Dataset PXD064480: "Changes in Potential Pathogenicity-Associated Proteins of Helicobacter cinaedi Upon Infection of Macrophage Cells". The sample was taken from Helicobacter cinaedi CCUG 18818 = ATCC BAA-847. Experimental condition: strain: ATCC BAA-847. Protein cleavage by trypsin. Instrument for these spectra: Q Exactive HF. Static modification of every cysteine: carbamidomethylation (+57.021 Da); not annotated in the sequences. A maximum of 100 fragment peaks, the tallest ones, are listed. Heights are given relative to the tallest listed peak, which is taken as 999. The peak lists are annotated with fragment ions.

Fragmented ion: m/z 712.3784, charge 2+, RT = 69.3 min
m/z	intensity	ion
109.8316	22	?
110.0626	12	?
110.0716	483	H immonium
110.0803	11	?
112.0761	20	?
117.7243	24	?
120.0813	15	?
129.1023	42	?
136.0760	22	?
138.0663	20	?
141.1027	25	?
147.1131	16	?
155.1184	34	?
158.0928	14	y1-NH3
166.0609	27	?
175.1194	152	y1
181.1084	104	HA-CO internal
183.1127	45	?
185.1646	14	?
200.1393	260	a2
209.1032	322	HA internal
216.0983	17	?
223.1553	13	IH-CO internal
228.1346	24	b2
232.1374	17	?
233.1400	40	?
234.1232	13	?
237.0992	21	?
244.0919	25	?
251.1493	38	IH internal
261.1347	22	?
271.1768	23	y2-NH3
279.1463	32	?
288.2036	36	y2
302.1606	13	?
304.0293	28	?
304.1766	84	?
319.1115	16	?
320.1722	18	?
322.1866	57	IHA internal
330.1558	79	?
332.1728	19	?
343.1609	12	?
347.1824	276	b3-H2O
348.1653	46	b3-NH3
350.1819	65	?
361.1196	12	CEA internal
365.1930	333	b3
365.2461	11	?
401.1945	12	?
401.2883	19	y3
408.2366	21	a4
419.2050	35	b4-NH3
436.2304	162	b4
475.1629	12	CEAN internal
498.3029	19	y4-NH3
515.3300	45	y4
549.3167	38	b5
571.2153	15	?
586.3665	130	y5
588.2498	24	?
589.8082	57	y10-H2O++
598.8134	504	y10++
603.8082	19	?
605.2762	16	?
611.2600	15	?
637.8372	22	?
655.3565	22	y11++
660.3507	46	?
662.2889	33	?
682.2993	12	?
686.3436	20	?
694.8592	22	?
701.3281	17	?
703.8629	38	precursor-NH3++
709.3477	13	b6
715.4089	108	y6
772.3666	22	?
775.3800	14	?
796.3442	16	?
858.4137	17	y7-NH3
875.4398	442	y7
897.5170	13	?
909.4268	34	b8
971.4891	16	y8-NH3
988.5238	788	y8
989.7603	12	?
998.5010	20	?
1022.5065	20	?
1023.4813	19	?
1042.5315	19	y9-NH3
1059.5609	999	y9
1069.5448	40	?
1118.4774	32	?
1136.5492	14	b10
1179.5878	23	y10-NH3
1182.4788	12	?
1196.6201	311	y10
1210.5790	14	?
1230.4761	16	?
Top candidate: NIHALCEANILR
Match probability: 0.99
Mods: only the fixed ones | Monoisotopic mass: 1422.7402 Da | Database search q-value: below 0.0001 | Source protein: Peroxide stress regulator (HCBAA847_0182, A0AAI8QFZ8) | Precursor neutral mass: 1422.742 Da | Order not shown by the fragments: none